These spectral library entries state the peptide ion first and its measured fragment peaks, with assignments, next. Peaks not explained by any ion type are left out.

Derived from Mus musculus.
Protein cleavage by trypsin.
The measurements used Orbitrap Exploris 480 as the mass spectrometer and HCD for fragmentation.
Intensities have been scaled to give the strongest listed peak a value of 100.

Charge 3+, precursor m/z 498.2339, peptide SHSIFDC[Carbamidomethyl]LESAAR
1) 110.072 [24] [imm(H)]
2) 120.081 [100] [imm(F)]
3) 133.043 [31] [imm(C(cam))]
4) 175.119 [34] [y1]
5) 225.099 [17] [b2]
6) 317.192 [16] [y3]
7) 404.224 [49] [y4]
8) 515.259 [20] [y5-H2O]
9) 533.267 [83] [y5]
10) 646.352 [24] [y6]
11) 687.314 [21] [b6]
12) 847.342 [19] [b7]
Chance of being right: 0.99

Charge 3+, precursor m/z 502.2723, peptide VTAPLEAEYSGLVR
1) 136.076 [100] [imm(Y)]
2) 145.061 [18] [internal SG]
3) 173.092 [11] [internal TA]
4) 173.129 [100] [a2]
5) 175.119 [28] [y1]
6) 183.113 [20] [b2-H2O]
7) 183.148 [17] [internal PL-CO]
8) 201.088 [15] [internal EA]
9) 201.123 [51] [b2]
10) 211.145 [15] [internal PL]
11) 340.186 [26] [internal PLE]
12) 444.293 [50] [y4]
13) 531.329 [79] [y5]
14) 611.336 [12] [b6]
15) 694.390 [63] [y6]
16) 793.416 [11] [b8-H2O]
17) 823.432 [23] [y7]
18) 894.467 [21] [y8]
Chance of being right: 0.99

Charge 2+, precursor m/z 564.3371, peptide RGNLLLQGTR
1) 112.087 [5] [imm(R-NH3)]
2) 157.109 [9] [y1-H2O]
3) 158.093 [8] [y1-NH3]
4) 175.120 [24] [y1]
5) 316.162 [5] [y3-NH3]
6) 554.342 [10] [b5]
7) 555.333 [12] [parent-H2O++]
8) 555.824 [100] [parent-NH3++]
9) 795.486 [9] [b7]
10) 852.505 [5] [b8]
11) 953.551 [9] [b9]
12) 971.573 [18] [y9]
Chance of being right: 0.99

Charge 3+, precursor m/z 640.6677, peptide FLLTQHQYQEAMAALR
1) 110.071 [15] [imm(H)]
2) 120.081 [100] [imm(F)]
3) 136.076 [13] [imm(Y)]
4) 175.119 [13] [y1]
5) 233.165 [84] [a2]
6) 261.160 [41] [b2]
7) 430.278 [17] [y4]
8) 561.318 [26] [y5]
9) 632.360 [29] [y6]
10) 659.322 [27] [y11++]
11) 714.347 [11] [y12-H2O++]
12) 761.397 [30] [y7]
13) 773.873 [23] [y13++]
14) 821.412 [12] [y14-H2O++]
15) 821.908 [15] [y14-NH3++]
16) 830.416 [50] [y14++]
17) 886.956 [12] [y15++]
18) 889.455 [20] [y8]
19) 1052.519 [26] [y9]
20) 1180.576 [17] [y10]
21) 1317.639 [9] [y11]
Chance of being right: 0.99